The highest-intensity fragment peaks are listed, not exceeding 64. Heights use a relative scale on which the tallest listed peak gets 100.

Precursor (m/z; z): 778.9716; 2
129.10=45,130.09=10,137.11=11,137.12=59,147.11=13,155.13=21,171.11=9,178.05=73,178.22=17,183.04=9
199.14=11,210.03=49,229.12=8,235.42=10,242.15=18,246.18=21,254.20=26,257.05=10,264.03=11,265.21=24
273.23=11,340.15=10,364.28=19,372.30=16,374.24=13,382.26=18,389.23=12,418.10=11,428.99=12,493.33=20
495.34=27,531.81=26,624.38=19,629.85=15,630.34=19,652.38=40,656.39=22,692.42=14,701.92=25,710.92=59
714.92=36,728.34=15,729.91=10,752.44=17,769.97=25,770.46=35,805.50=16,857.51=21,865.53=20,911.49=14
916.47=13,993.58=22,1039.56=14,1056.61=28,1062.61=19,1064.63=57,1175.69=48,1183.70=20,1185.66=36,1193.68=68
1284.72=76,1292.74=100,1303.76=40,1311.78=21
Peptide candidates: {"KIRPLPPMKSYVK": "fairly confident, 85%", "KIPRLPPMKSYVK": "doubtful, 5%"}
Two adjacent residues could be the other way round.
Source protein: Large ribosomal subunit protein uL2m (MRPL2, Q5T653) | Position in protein: 285-297 | Protein's organism: Homo sapiens | Residues the ladder does not order: I2-P4, L5-M8, K9-Y11
Assigned peaks (first sequence):
m/z 129.10: y1-H2O
m/z 130.09: y1-NH3
m/z 147.11: y1
m/z 246.18: y2
m/z 495.34: b4
m/z 531.81: y9²⁺
m/z 624.38: y5
m/z 656.39: b11²⁺
m/z 714.92: y12²⁺
m/z 769.97: p-H2O²⁺
m/z 770.46: p-NH3²⁺
m/z 1062.61: y9
m/z 1311.78: b11

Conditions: This one is from Homo sapiens. Conditions of this sample: strain: PC-3; material: cells; extract: streptavidin pull-down of APEX-biotinylated proteins; silac mix: light empty-vector APEX control and heavy APEX-G3BP1. The proteins had been digested by trypsin. Run on Orbitrap Fusion Lumos, fragmented with HCD.